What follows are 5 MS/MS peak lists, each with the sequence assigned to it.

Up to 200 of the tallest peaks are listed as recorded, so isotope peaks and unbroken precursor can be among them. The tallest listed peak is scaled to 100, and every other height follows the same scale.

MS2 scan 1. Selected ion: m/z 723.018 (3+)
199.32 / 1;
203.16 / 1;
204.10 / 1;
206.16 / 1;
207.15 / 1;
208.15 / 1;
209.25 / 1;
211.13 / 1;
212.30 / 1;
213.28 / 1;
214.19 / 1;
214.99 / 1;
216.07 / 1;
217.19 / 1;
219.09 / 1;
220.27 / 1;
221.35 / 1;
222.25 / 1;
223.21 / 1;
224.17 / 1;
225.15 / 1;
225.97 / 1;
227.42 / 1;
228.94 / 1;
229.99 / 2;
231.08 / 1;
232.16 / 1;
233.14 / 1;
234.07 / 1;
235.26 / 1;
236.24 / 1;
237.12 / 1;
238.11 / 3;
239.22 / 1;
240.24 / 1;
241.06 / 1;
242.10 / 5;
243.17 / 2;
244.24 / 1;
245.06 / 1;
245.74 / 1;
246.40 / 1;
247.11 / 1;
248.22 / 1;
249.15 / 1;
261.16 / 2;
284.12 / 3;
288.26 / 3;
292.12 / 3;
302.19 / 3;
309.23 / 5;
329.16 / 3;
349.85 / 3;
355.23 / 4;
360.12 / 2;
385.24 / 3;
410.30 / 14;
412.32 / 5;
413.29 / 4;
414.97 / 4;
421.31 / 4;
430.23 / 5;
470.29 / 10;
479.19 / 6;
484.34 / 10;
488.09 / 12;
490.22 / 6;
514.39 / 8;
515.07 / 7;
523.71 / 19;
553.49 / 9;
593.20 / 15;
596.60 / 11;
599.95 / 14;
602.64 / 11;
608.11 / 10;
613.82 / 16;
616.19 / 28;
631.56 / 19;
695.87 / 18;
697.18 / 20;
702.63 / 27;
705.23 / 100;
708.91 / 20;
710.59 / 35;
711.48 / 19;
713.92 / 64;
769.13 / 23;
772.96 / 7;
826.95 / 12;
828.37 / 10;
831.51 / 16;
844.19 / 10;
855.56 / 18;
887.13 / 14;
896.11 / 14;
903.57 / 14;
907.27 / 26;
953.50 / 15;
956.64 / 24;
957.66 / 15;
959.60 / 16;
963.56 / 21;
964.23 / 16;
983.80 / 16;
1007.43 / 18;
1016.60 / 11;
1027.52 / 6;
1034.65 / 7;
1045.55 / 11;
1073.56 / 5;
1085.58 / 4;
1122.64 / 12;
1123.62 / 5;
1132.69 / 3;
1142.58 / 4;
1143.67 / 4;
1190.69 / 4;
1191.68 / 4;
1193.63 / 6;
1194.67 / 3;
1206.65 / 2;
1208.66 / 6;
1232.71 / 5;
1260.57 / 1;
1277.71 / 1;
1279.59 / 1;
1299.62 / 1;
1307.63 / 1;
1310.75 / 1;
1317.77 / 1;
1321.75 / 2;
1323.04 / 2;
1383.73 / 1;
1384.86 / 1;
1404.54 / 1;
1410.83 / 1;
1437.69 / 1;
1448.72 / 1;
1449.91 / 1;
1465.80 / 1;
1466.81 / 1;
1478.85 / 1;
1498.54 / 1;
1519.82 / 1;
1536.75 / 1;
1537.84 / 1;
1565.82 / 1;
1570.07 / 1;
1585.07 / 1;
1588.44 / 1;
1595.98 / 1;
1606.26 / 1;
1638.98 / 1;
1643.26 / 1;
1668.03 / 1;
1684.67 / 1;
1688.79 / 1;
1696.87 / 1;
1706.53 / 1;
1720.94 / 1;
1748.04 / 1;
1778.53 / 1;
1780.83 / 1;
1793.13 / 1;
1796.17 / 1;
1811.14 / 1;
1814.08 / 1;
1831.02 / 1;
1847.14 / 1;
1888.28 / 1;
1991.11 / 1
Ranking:
  QTTVSNSQQAYQEAFEISK(+8) (high)
Calculated monoisotopic mass: 2166.0320 Da; Neutral mass: 2166.032 Da
Marked peaks:
355.23,y3
412.32,b4-H2O
430.23,b4
484.34,y4
488.09,b9 2+
514.39,b10-H2O 2+
523.71,b10 2+
631.56,y5 or b6
702.63,y6
769.13,y13 2+ or b14 2+
831.51,y7
907.27,b16 2+
956.64,b9-H2O
957.66,b9-H2O iso1
959.60,y8
963.56,b17 2+
1007.43,b18 2+
1045.55,b10
1122.64,y9
1123.62,y9 iso1
1190.69,b11-H2O
1193.63,y10
1194.67,y10 iso1
1208.66,b11
1321.75,y11

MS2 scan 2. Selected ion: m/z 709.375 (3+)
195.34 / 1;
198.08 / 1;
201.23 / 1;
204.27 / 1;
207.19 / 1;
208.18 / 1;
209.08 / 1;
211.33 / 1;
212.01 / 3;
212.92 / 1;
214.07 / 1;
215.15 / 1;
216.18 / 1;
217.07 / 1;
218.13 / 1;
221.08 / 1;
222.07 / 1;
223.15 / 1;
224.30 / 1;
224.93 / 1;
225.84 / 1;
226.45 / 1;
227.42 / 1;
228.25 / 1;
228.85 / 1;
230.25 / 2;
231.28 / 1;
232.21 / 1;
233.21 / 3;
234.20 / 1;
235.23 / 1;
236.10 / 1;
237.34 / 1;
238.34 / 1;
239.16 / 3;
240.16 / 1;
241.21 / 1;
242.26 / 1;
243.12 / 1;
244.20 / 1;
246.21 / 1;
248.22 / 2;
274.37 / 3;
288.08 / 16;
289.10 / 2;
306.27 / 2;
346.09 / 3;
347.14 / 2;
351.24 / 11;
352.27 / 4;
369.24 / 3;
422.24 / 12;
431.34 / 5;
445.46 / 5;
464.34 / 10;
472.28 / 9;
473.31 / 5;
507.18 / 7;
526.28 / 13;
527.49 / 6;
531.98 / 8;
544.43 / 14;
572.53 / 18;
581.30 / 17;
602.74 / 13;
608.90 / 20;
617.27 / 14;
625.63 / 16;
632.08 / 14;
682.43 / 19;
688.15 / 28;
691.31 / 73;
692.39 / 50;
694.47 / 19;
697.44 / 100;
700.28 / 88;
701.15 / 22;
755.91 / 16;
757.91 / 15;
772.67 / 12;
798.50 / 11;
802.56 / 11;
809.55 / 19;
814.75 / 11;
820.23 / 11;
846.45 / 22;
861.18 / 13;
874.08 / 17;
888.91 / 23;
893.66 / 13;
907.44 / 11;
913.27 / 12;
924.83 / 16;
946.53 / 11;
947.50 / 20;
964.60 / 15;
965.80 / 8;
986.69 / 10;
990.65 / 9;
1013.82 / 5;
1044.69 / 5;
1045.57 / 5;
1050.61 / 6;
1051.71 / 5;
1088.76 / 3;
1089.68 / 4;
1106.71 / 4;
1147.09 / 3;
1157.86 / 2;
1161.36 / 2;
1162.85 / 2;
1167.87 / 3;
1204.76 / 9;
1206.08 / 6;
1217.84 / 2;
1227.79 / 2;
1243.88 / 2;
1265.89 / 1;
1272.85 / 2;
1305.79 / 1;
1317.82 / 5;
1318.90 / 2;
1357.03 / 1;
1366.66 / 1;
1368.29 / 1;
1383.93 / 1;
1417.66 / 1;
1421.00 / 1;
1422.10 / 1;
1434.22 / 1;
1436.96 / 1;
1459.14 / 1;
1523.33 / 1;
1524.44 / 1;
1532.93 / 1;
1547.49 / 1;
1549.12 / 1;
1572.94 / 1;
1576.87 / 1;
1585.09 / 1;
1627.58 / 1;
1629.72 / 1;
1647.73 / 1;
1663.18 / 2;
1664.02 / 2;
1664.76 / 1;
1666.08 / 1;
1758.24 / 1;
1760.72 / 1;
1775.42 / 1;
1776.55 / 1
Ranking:
  LFLNETQTQEITEDIPVK(+8) (high)
Calculated monoisotopic mass: 2125.1034 Da; Neutral mass: 2125.103 Da
Marked peaks:
233.21,a2
351.24,y3
464.34,y4
526.28,y9 2+
581.30,y10-H2O 2+
602.74,b10 2+
617.27,b5
632.08,y11-H2O 2+
691.31,y6-NH3
700.28,b6-H2O
701.15,b6-H2O iso1
809.55,y7
820.23,y14 2+
846.45,b7
888.91,b15 2+
947.50,b8
986.69,b17 2+
1204.76,b10
1317.82,b11
1318.90,b11 iso1

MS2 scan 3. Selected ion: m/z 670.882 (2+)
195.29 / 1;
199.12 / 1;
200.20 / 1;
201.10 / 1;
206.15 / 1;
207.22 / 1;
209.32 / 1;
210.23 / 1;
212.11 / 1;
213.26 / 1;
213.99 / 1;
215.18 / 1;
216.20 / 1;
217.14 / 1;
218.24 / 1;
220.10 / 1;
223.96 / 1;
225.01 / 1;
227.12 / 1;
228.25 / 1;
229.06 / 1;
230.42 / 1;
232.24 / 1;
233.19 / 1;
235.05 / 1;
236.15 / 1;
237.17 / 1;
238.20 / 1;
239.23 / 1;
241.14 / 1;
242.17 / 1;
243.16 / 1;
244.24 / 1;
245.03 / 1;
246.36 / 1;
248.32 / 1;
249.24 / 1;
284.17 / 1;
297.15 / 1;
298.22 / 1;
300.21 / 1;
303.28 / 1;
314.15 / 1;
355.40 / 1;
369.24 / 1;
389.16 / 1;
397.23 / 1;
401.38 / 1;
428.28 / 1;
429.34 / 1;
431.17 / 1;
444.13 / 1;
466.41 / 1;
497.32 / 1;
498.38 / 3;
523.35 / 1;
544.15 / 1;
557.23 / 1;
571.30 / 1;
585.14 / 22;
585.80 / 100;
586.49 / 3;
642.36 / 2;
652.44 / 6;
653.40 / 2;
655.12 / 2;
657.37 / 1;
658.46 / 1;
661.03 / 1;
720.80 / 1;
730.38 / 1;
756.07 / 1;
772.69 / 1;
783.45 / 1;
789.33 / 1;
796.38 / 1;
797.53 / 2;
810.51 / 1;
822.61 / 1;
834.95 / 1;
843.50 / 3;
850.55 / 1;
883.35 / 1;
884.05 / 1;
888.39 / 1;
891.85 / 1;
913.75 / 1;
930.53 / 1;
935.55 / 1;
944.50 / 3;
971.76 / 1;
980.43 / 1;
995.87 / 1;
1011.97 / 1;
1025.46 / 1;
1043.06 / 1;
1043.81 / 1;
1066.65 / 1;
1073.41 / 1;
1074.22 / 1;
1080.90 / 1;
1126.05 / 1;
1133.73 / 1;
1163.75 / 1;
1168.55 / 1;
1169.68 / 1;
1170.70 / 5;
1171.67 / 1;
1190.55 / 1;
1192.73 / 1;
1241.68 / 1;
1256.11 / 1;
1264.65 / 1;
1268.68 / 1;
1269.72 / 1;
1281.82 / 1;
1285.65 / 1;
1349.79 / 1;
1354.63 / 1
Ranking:
  GIPEFWLTVFK(+4) (high)
Calculated monoisotopic mass: 1339.7478 Da; Neutral mass: 1339.749 Da
Marked peaks:
498.38,y4
585.80,y9 2+
843.50,b7
1170.70,y9
1171.67,y9 iso1

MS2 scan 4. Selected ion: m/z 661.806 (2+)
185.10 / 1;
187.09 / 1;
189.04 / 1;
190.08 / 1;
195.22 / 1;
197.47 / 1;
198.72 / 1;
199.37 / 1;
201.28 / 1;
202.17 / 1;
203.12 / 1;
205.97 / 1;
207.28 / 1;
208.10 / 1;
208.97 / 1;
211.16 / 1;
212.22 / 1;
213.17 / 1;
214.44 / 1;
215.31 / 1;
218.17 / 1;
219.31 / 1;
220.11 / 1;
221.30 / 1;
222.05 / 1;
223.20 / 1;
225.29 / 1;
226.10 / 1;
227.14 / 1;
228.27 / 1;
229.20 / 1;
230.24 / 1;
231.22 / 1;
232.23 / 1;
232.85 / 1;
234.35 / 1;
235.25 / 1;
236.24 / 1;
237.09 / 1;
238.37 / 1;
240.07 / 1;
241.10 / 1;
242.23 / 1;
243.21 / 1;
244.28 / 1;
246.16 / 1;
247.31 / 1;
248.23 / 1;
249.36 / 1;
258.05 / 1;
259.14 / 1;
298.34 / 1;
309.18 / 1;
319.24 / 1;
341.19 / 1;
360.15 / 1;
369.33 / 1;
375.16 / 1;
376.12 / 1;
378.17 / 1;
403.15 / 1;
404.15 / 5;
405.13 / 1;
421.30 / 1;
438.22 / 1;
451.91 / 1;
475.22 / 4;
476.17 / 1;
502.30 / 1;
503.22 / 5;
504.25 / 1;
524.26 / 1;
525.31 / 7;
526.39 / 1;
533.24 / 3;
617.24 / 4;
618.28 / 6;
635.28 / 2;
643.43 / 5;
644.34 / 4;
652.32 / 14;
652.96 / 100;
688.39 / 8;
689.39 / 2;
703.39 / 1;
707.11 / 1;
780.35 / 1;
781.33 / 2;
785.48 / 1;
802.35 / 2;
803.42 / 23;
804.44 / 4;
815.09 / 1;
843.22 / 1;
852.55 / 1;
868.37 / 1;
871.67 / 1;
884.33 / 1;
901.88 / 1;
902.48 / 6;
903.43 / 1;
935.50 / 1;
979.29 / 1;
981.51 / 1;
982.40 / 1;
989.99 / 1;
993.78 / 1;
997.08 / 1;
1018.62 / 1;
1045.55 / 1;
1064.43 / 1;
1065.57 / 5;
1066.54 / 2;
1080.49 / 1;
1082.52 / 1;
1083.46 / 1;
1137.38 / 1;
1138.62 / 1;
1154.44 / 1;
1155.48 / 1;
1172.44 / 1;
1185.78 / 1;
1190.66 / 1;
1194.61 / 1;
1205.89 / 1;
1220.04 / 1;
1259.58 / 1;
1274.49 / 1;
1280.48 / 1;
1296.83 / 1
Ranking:
  QEYVDYSESAK(+4) (high)
Calculated monoisotopic mass: 1321.5976 Da; Neutral mass: 1321.597 Da
Marked peaks:
404.15,b3-NH3
405.13,b3-NH3 iso1
503.22,b4-NH3
504.25,b4-NH3 iso1
525.31,y5
526.39,y5 iso1
533.24,y9 2+
617.24,b5-H2O
618.28,b5-NH3
652.96,precursor-H2O 2+
688.39,y6
689.39,y6 iso1
803.42,y7
804.44,y7 iso1
902.48,y8
903.43,y8 iso1
1065.57,y9
1066.54,y9 iso1

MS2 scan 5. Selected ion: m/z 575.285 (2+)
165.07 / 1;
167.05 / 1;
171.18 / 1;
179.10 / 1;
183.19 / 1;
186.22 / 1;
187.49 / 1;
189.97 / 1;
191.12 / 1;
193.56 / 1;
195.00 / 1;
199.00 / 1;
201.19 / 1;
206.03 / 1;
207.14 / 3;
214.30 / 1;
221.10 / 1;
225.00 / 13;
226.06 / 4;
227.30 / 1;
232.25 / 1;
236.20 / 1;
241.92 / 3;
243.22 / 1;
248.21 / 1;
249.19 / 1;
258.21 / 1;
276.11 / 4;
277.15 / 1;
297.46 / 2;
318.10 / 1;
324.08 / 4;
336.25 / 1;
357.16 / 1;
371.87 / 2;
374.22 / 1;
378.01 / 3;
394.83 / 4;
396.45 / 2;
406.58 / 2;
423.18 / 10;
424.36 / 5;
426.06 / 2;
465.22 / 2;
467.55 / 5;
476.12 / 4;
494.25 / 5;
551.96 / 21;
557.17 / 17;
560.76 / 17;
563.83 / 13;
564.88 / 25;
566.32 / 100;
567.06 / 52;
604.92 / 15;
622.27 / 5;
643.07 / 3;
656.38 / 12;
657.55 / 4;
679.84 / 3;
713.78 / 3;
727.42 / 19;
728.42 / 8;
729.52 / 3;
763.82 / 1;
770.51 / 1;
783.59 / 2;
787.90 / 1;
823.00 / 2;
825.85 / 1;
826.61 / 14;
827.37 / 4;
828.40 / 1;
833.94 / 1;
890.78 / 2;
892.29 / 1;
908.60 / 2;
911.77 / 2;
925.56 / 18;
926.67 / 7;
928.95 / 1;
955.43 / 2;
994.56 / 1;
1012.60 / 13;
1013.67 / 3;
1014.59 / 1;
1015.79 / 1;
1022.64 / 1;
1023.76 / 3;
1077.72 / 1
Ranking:
  HSVVAGGGGGEGR(+10) (high)
Calculated monoisotopic mass: 1148.5562 Da; Neutral mass: 1148.555 Da
Marked peaks:
207.14,b2-H2O
225.00,b2
324.08,b3
423.18,b4
494.25,b5
566.32,precursor-H2O 2+
656.38,y8
657.55,y8 iso1
727.42,y9
728.42,y9 iso1
826.61,y10
925.56,y11
926.67,y11 iso1
1012.60,y12
1013.67,y12 iso1

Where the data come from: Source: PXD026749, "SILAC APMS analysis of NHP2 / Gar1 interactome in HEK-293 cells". Species: Homo sapiens. Affinity purification coupled to triple SILAC quantification was used to map the interactomes of the box H/ACA RNP core proteins NHP2 and GAR1 in human cells, to identify assembly intermediates and associated factors. GFP-tagged baits were induced for 3 h in stable cell lines, and GFP-Trap immunoprecipitates from differently labelled control and bait cells were pooled and analysed together. The proteins underwent trypsin digestion. The mass spectrometer was LTQ Orbitrap Elite. Fragments were measured at unit resolution, so match them within 0.5 m/z.